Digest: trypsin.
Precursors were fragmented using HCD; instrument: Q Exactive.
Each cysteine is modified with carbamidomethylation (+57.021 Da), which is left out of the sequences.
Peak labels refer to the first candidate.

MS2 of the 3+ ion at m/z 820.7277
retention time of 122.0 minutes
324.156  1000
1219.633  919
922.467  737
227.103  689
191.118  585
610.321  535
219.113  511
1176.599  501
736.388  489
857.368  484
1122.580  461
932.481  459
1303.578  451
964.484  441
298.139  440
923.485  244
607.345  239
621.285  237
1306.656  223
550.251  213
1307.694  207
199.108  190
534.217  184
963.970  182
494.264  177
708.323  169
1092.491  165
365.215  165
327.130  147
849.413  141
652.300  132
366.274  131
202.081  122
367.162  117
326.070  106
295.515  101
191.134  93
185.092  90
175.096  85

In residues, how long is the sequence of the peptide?
Residue count: 22.

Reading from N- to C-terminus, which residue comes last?
The residue is lysine (K).

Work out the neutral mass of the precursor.
Mass (neutral) 2459.161 Da, computed as (m/z − 1.00728) × 3.

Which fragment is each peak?
185.09 internal SP, 191.12 a2, 199.11 internal EP-CO, 219.11 b2, 227.10 internal EP, 298.14 internal PEA, 324.16 internal EPP, 365.22 y3, 494.26 y4, 534.22 b5, 550.25 internal PPEPE, 607.35 y5, 610.32 y10^2, 621.29 internal PPEPEA, 736.39 y6, 857.37 b8, 922.47 y7, 963.97 y17^2, 1122.58 y9, 1219.63 y10, 1306.66 y11

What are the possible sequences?
1. AFADEPPEPEASPSLWEIEFAK: near certain

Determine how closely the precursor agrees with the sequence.
The m/z calculates to 820.7250, so the error is +3.2 ppm.